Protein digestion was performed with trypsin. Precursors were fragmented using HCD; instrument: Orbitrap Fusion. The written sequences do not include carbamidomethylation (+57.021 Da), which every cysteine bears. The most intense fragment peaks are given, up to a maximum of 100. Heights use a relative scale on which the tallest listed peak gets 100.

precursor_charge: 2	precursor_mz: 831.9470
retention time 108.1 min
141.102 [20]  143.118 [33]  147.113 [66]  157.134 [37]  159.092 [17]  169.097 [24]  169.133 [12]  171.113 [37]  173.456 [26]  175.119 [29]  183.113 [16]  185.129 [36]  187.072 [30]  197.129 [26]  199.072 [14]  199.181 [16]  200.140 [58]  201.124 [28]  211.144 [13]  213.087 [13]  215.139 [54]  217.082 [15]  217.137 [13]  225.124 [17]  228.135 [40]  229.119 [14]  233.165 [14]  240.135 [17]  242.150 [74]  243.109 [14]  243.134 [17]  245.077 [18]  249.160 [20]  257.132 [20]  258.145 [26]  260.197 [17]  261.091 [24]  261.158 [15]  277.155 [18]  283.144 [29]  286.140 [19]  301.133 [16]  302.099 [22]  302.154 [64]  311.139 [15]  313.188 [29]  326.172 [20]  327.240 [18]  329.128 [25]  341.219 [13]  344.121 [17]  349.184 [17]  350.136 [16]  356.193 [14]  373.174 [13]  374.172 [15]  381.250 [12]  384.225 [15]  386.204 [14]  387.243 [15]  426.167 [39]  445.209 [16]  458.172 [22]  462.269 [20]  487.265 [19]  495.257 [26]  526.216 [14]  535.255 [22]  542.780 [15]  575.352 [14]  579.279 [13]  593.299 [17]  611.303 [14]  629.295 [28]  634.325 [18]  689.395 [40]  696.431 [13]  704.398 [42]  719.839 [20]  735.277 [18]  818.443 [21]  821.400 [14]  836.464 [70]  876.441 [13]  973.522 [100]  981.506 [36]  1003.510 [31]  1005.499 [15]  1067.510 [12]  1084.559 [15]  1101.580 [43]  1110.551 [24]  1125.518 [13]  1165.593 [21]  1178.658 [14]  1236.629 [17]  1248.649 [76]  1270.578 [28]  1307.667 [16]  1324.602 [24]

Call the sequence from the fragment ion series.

The neutral mass is 1661.879 Da for the 2+ precursor at m/z 831.9470.

Take water plus a proton (19.018) as the start and read the y series from the C-terminus:
y1 175.119: +156.101 = R
y3 349.184: +174.065 = perhaps S + S
y4 462.269: +113.085 = L/I
y5 575.352: +113.083 = L/I
y6 689.395: +114.043 = N
y7 836.464: +147.069 = F
y8 973.522: +137.058 = H
y9 1101.580: +128.058 = Q
y10 1248.649: +147.069 = F
Spacing between the final y ion and MH+: 414.24 = a gap, left open

b ions in order from the N-terminus, measured from a proton (1.007):
b2 171.113: +170.106 = a gap that fits A + V, or G + L/I (order open)
b3 302.154: +131.041 = M

Between the cleavages of b 302.154 and y 1248.649, by the precursor mass: 113.09 = L/I

Reading, N- to C-terminus: {170.106}MLFQHFNLL{174.065}R (unresolved stretches are given as masses). Mass does not tell L from I, so L stands for either.

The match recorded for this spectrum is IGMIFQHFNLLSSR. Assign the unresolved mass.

The gap of 170.106 is IG, calculated 170.106.
The gap of 174.065 is SS, calculated 174.064.
The whole peptide comes to 1661.871 Da, against 1661.879 measured.

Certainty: 0.99
Interpreted peaks:
ion	m/z
a2	143.118
b2	171.113
y1	175.119
b3	302.154
internal-NLL	341.219
y3	349.184
y4	462.269
y8++	487.265
y9-NH3++	542.780
y5	575.352
y6	689.395
y7	836.464
y8	973.522
y9-NH3	1084.559
y9	1101.580
y10	1248.649